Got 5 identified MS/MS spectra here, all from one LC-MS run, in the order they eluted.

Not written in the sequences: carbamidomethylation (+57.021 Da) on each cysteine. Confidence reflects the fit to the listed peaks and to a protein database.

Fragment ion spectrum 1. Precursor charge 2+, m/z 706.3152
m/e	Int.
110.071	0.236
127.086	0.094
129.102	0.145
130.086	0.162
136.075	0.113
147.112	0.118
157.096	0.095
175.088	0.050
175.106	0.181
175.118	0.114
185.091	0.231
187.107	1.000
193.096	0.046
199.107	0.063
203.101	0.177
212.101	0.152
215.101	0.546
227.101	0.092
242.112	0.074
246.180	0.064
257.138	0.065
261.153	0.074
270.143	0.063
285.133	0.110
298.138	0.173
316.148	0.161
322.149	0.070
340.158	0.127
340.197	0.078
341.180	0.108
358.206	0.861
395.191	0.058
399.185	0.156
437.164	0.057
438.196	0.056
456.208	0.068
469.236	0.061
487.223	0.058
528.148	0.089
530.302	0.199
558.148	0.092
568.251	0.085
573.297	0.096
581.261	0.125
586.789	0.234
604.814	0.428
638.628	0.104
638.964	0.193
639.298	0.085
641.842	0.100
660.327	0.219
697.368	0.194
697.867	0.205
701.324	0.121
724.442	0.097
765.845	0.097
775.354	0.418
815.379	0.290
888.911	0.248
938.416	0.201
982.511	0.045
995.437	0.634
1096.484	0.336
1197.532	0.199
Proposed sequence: DVTTGYDSSQPNK, probability 99%
Formula: C58H90N16O25 | Calculated monoisotopic mass: 1410.6263 Da | Mass error: -7.4 ppm | Species: Homo sapiens
Interpreted peaks: 147.11 = y1, 261.15 = y2, 358.21 = y3, 573.30 = y5, 660.33 = y6, 775.35 = y7, 938.42 = y8, 995.44 = y9, 1096.48 = y10, 1197.53 = y11, 215.10 = b2, 316.15 = b3, 129.10 = y1-H2O, 130.09 = y1-NH3, 340.20 = y3-H2O, 341.18 = y3-NH3, 469.24 = y4-NH3, 298.14 = b3-H2O, 399.19 = b4-H2O, 456.21 = b5-H2O, 187.11 = a2, 175.11 = internal TT-CO, 185.09 = internal TT-H2O, 203.10 = internal TT, 212.10 = internal PN, 340.16 = internal QPN, 437.16 = internal TGYD, 136.08 = imm(Y)

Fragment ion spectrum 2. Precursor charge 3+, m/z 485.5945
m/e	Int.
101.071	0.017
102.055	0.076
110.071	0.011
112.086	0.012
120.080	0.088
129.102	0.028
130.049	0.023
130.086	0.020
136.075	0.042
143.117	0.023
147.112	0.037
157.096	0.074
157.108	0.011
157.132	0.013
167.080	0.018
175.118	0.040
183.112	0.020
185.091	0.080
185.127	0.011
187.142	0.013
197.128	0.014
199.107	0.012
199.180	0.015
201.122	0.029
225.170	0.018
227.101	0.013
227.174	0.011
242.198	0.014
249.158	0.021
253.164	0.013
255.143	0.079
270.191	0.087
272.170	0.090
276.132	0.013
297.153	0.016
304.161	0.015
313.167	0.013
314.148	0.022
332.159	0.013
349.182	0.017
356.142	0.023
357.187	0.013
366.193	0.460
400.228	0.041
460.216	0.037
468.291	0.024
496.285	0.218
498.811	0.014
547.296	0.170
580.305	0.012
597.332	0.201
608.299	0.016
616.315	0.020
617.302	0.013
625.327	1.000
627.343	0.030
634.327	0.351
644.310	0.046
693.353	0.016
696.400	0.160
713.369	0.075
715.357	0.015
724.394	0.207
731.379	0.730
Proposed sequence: RLPEEVPSFQPR, probability 99%
Formula: C65H103N19O19 | Calculated monoisotopic mass: 1453.7678 Da | Mass error: -4.2 ppm | Species: Homo sapiens
Interpreted peaks: 175.12 = y1, 272.17 = y2, 400.23 = y3, 547.30 = y4, 634.33 = y5, 731.38 = y6, 366.19 = y6++, 270.19 = b2, 496.29 = b4, 625.33 = b5, 313.17 = b5++, 724.39 = b6, 157.11 = y1-H2O, 255.14 = y2-NH3, 616.32 = y5-H2O, 617.30 = y5-NH3, 713.37 = y6-H2O, 357.19 = y6-H2O++, 253.16 = b2-NH3, 608.30 = b5-NH3, 304.16 = b5-H2O++, 242.20 = a2, 468.29 = a4, 597.33 = a5, 696.40 = a6, 157.10 = internal PS-CO, 167.08 = internal PS-H2O, 185.09 = internal PS, 197.13 = internal VP, 199.11 = internal PE-CO, 227.10 = internal PE, 276.13 = internal FQ, 314.15 = internal PSF-H2O, 332.16 = internal PSF, 356.14 = internal PEE, 460.22 = internal PSFQ, 101.07 = imm(Q), 102.06 = imm(E), 112.09 = imm(R-NH3), 120.08 = imm(F)

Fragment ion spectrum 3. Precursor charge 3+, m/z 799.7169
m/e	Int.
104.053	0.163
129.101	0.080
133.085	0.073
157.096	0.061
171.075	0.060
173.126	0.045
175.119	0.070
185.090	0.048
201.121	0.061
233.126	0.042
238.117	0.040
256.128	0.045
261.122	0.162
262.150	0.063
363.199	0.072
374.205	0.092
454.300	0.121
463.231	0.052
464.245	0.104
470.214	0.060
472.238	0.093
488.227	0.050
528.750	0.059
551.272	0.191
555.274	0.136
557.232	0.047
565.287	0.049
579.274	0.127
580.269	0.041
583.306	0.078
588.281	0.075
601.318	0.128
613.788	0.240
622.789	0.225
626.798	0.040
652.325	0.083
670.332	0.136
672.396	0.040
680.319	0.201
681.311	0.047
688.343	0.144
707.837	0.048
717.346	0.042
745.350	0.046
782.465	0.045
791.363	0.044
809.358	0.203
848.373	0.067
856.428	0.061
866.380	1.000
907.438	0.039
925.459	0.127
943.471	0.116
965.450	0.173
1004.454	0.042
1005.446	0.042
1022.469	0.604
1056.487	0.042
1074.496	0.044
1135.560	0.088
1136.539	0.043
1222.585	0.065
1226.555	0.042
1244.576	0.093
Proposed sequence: SPTTTLSPASMTSLGVGEESTTSR, probability 99%
Formula: C97H165N27O41S | Calculated monoisotopic mass: 2396.1377 Da | Mass error: -3.7 ppm | Species: Homo sapiens
Interpreted peaks: 175.12 = y1, 262.15 = y2, 363.20 = y3, 464.25 = y4, 551.27 = y5, 680.32 = y6, 809.36 = y7, 866.38 = y8, 965.45 = y9, 1022.47 = y10, 1135.56 = y11, 1222.59 = y12, 185.09 = b2, 488.23 = b5, 601.32 = b6, 688.34 = b7, 856.43 = b9, 943.47 = b10, 1074.50 = b11, 791.36 = y7-H2O, 848.37 = y8-H2O, 1004.45 = y10-H2O, 1005.45 = y10-NH3, 583.31 = b6-H2O, 670.33 = b7-H2O, 925.46 = b10-H2O, 1056.49 = b11-H2O, 1244.58 = b13-H2O, 157.10 = a2, 173.13 = internal LS-CO, 201.12 = internal LS, 238.12 = internal SPA-H2O, 256.13 = internal SPA, 104.05 = imm(M)

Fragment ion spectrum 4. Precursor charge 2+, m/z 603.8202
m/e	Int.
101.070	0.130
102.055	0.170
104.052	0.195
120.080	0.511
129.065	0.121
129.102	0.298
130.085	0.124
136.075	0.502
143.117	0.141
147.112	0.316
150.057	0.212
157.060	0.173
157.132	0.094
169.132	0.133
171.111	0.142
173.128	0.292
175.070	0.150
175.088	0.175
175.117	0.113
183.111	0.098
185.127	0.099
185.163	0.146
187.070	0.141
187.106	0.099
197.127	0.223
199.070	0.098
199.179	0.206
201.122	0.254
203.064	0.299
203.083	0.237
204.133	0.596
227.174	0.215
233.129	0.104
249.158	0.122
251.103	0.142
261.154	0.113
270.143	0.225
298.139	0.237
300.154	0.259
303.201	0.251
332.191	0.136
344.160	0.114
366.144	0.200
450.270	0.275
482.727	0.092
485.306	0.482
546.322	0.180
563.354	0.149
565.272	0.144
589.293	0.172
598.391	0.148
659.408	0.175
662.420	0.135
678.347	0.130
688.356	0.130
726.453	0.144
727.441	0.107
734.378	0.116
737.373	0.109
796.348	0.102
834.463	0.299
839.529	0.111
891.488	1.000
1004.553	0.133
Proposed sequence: N[Deamidated]SLGGDVLFVGK, probability 99%
Formula: C54H87N13O18 | Calculated monoisotopic mass: 1205.6292 Da | Mass error: -2.8 ppm | Species: Homo sapiens
Interpreted peaks: 147.11 = y1, 204.13 = y2, 303.20 = y3, 450.27 = y4, 563.35 = y5, 662.42 = y6, 834.46 = y8, 891.49 = y9, 203.06 = b2, 129.10 = y1-H2O, 130.09 = y1-NH3, 187.11 = y2-NH3, 546.32 = y5-NH3, 298.14 = b3-H2O, 175.07 = a2, 120.08 = imm(F)

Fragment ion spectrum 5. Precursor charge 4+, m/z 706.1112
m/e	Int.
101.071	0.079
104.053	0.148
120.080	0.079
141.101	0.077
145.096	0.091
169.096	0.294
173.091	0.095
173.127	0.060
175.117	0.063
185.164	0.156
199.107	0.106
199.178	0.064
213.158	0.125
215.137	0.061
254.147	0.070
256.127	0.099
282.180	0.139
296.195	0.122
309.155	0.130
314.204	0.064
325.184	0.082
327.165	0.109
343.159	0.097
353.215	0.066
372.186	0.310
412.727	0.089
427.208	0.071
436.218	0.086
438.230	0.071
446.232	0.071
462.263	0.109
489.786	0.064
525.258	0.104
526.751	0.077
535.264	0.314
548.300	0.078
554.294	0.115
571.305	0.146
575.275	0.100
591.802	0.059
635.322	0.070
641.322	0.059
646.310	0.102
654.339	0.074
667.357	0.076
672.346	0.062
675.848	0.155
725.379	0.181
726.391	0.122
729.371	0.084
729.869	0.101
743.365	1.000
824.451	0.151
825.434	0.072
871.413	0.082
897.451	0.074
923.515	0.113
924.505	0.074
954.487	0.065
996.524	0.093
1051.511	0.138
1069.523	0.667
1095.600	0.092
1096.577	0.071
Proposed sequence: TAPTSTIAPGVVMASSPALPTQPAEEAAR, probability 99%
Formula: C121H201N33O42S | Calculated monoisotopic mass: 2820.4328 Da | Mass error: -6.0 ppm | Species: Homo sapiens
Interpreted peaks: 175.12 = y1, 446.23 = y4, 575.28 = y5, 646.31 = y6, 743.37 = y7, 372.19 = y7++, 871.41 = y8, 436.22 = y8++, 1069.52 = y10, 535.26 = y10++, 591.80 = y11++, 675.85 = y13++, 173.09 = b2, 672.35 = b7, 897.45 = b10, 996.52 = b11, 1095.60 = b12, 427.21 = y8-H2O++, 1051.51 = y10-H2O, 526.75 = y10-NH3++, 954.49 = y19-NH3++, 654.34 = b7-H2O, 725.38 = b8-H2O, 145.10 = a2, 141.10 = internal AP-CO, 169.10 = internal AP, 199.11 = internal PT, 215.14 = internal TI, 254.15 = internal PGV, 256.13 = internal SPA, 282.18 = internal IAP, 309.16 = internal PTQ-H2O, 325.18 = internal APGV, 327.17 = internal PTQ, 343.16 = internal ASSP, 353.22 = internal PGVV, 571.31 = internal PTSTIA, 101.07 = imm(Q), 104.05 = imm(M)

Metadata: Sample: Homo sapiens. Experimental condition: material: colorectal tissue, microdissected cells (FFPE); clinical group: adenoma. Digestion protease: trypsin. Fragmented using HCD.